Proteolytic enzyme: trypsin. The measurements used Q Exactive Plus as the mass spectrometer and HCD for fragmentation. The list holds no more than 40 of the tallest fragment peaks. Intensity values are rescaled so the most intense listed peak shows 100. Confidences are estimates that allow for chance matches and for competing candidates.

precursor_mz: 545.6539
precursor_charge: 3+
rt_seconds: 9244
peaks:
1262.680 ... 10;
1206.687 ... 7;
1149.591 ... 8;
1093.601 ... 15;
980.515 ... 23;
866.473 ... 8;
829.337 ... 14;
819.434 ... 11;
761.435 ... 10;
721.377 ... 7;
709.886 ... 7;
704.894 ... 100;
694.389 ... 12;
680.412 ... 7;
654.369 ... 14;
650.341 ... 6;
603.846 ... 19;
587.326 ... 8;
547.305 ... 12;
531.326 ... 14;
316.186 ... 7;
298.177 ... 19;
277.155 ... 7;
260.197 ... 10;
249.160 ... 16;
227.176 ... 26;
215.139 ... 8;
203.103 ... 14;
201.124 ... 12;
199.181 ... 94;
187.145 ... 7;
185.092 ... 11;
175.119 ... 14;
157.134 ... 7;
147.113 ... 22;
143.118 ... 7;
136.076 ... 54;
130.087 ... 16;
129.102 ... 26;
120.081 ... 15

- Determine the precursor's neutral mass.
  1633.940 Da; that is (m/z − 1.00728) times 3.

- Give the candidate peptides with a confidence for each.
  LITTLLNADRTYLK, probability 0.99

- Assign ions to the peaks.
    704.894 y12++
  199.181 a2+
  136.076 Imm-Y
  129.102 y1-H2O+
  227.176 b2+
  980.515 y8+
  147.113 y1+
  298.177 internal-ITT-H2O
  603.846 y10++
  249.160 internal-YL-CO
  130.087 y1-NH3+
  1093.601 y9+
  654.369 y11++
  203.103 internal-TT
  547.305 y9++
  185.092 internal-TT-H2O
  761.435 y13++
  260.197 y2+
  215.139 internal-IT
  866.473 y7+
  316.186 internal-ITT
  187.145 internal-IT-CO
  680.412 y5+
  1206.687 y10+
  277.155 internal-YL

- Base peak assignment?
  The ion y12++ gives the peak at m/z 704.894; it corresponds to the last 12 residues (TTLLNADRTYLK), charge 2+.